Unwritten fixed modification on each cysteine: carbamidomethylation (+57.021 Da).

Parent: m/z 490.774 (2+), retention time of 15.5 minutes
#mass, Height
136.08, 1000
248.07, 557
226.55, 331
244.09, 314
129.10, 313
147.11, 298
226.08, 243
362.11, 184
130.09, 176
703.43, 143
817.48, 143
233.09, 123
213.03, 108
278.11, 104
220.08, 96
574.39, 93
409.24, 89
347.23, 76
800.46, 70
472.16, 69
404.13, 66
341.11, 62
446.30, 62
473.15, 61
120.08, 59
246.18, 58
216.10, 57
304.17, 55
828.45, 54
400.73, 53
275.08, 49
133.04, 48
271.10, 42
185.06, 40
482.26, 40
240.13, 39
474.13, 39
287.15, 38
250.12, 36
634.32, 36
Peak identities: 129.10: y1-18, 130.09: y1-17, 136.08: imm(Y), 147.11: y1, 216.10: NE-28 internal, 226.08: NE-18 internal, 244.09: NE internal, 246.18: y2, 250.12: a2, 278.11: b2, 347.23: y3, 400.73: y7-17^2, 409.24: y7^2, 446.30: y4, 482.26: p-17^2, 574.39: y5, 634.32: b5, 703.43: y6, 800.46: y7-17, 817.48: y7
Sequence: YNEKVTVK
Chance of being right: 99%
PTMs: none; Calculated monoisotopic mass: 979.5338 Da; Matched intensity: 62%; Organism: Fervidobacterium pennivorans; Order not shown by the fragments: none

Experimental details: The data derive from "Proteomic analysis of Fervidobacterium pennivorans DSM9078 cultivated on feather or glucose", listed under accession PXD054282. The sample was sourced from Fervidobacterium pennivorans DSM 9078. Sample conditions: strain: DSM 9078; genome: CP003260. Proteins were proteolysed with trypsin. Data acquired on Orbitrap Exploris 480.